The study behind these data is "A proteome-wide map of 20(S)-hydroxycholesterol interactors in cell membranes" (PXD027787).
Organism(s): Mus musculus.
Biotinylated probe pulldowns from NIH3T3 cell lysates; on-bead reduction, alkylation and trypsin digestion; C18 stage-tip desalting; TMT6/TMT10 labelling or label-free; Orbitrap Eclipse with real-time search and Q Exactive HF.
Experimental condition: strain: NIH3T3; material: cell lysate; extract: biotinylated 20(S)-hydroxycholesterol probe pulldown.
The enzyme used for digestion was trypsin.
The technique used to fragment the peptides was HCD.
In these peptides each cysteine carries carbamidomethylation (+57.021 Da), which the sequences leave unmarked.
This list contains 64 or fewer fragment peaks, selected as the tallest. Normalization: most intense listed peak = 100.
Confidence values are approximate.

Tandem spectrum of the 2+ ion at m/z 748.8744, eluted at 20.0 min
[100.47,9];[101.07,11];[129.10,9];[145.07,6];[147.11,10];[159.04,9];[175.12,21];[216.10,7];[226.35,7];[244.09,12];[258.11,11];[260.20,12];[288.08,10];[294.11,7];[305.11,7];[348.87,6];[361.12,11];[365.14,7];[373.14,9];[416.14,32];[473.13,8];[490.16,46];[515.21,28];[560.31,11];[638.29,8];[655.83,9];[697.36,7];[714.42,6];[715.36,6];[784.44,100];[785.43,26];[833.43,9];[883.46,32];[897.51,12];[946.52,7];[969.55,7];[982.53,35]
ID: (+43.01)-DEQVVVSHDANLK (0.85) / none of these (0.15)
PTMs: carbamylation on the N-terminus | Chemical formula: C62H101N19O24 | Calculated mass: 1495.7267 Da | Precursor mass error: +5.0 ppm | Bond coverage: 9 of 12 | From protein: Lysophospholipase D GDPD1 (Gdpd1, Q9CRY7)
Matched peaks: 101.07 = Imm-Q; 129.10 = y1-H2O; 147.11 = y1; 159.04 = b1; 260.20 = y2; 288.08 = b2; 416.14 = b3; 515.21 = b4; 560.31 = y5; 697.36 = y6; 883.46 = y8; 982.53 = y9